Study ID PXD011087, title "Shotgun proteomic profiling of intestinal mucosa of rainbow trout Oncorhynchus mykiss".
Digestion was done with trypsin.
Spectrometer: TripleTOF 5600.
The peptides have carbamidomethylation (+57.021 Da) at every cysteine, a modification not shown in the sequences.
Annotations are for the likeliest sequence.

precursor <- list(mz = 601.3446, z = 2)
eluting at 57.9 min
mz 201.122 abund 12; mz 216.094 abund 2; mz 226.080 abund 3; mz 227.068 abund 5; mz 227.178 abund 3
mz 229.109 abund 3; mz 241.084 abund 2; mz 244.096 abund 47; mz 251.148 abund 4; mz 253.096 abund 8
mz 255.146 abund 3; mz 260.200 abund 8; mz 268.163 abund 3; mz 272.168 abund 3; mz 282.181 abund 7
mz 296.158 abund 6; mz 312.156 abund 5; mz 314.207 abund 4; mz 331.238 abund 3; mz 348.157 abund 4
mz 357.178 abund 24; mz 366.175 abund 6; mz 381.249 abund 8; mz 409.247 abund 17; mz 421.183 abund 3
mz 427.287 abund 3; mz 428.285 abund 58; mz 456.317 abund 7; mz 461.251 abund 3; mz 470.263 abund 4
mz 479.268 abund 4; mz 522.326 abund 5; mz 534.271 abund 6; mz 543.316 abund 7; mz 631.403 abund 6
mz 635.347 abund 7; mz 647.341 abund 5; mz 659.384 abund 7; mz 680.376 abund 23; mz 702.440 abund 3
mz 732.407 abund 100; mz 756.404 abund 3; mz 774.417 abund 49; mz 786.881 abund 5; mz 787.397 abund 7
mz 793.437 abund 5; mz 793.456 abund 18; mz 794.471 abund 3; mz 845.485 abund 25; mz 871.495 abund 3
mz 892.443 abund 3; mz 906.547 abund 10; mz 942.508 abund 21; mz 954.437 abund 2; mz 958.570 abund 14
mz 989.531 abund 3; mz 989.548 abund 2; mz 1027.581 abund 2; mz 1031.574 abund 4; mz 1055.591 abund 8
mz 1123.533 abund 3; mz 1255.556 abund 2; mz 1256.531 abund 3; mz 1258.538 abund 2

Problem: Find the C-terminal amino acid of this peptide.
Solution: K = lysine.

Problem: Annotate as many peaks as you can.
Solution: 260.200 (y2), 268.163 (a3), 282.181 (int(PAI)), 296.158 (b3), 314.207 (y3-NH3), 331.238 (y3), 381.249 (a4), 409.247 (b4), 421.183 (int(HDPA)), 428.285 (y4), 522.326 (b5), 543.316 (y5), 659.384 (b6), 680.376 (y6), 756.404 (b7-H2O), 774.417 (b7), 793.456 (y7), 906.547 (y8), 942.508 (b9), 1055.591 (b10)

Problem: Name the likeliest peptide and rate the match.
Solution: [Gln->pyro-Glu]-QAILLHDPAIK
Posterior probability: 90%

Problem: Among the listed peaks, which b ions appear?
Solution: b3, b4, b5, b6, b7, b9 and b10.

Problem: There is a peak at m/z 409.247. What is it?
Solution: The ion at m/z 409.247 is b4, corresponding to the first 4 residues (QAIL), charge 1+.

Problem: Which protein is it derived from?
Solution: Large ribosomal subunit protein uL4 C-terminal domain-containing protein (GSONMT00043664001, A0A060YE83), residues 361 to 371 (other genes whose proteins hold it: 4).

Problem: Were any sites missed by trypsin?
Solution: No.